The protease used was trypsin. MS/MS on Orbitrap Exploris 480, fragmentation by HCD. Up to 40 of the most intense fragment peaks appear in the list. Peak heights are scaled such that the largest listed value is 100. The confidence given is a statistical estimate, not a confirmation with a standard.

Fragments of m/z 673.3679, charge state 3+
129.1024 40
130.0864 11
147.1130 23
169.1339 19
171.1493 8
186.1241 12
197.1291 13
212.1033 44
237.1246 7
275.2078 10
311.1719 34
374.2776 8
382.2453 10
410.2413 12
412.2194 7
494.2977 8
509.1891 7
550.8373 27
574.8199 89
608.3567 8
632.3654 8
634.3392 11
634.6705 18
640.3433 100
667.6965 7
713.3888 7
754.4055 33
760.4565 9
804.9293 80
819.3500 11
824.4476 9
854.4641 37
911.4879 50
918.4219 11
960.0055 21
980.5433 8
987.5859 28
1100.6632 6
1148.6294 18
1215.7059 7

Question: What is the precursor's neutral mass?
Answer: M = (m/z − 1.00728) × 3 = 2017.082 Da.

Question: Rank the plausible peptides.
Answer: VPNVTYEDIGGLKEEVKK (0.99)

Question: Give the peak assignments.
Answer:
* 640.3433 = y17^3
* 804.9293 = y14^2
* 911.4879 = y16^2
* 212.1033 = internal PN
* 129.1024 = y1-H2O
* 854.4641 = y15^2
* 311.1719 = b3
* 754.4055 = y13^2
* 987.5859 = y9
* 550.8373 = y10^2
* 147.1130 = y1
* 960.0055 = y17^2
* 169.1339 = a2
* 197.1291 = b2
* 410.2413 = b4
* 918.4219 = b8
* 130.0864 = y1-NH3
* 275.2078 = y2
* 382.2453 = a4
* 760.4565 = y6
* 632.3654 = y5
* 608.3567 = y11^2
* 494.2977 = y9^2
* 374.2776 = y3
* 412.2194 = internal PNVT
* 667.6965 = prec-NH3^3
* 509.1891 = internal TYED
* 1215.7059 = y11
* 1100.6632 = y10